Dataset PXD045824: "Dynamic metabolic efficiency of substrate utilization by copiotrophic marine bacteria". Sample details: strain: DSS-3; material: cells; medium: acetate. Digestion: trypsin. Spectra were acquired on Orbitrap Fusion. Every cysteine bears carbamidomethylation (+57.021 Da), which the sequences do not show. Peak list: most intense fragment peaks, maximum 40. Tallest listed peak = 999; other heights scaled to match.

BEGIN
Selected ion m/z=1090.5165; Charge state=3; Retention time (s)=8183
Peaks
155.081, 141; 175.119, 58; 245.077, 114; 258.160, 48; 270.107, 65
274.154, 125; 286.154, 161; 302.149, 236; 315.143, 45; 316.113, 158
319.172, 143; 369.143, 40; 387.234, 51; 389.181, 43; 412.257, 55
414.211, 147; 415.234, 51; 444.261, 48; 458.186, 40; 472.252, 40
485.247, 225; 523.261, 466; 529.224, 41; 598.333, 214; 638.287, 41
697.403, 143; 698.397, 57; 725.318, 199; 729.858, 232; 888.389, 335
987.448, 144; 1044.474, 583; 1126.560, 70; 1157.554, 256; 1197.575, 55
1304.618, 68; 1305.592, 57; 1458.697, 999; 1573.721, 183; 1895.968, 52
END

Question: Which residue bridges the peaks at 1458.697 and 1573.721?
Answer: Delta = 115.024; match: aspartate (D) (residue mass 115.027).

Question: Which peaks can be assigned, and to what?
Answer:
1458.697: y14
1044.474: y10
523.261: y5
888.389: y8
1157.554: y11
302.149: y3-NH3
729.858: y14^2
485.247: b4
598.333: b5
725.318: y7
1573.721: y15
286.154: b2
316.113: ADE internal
414.211: b3
987.448: y9
697.403: b6
319.172: y3
155.081: PG internal
245.077: DE internal
1126.560: b11
1304.618: y12
270.107: DPG internal
175.119: y1
1197.575: b12
412.257: QALV internal
415.234: PGFL internal
258.160: a2
315.143: WQ internal
638.287: y6
472.252: PGFLG internal

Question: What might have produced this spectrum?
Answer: VWQALVDGDAAADEAALDPGFLGVYSDGFSGR - 0.99

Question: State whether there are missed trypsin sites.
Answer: None.

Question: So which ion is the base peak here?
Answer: m/z 1458.697, ion y14, the last 14 residues (PGFLGVYSDGFSGR), charge 1+.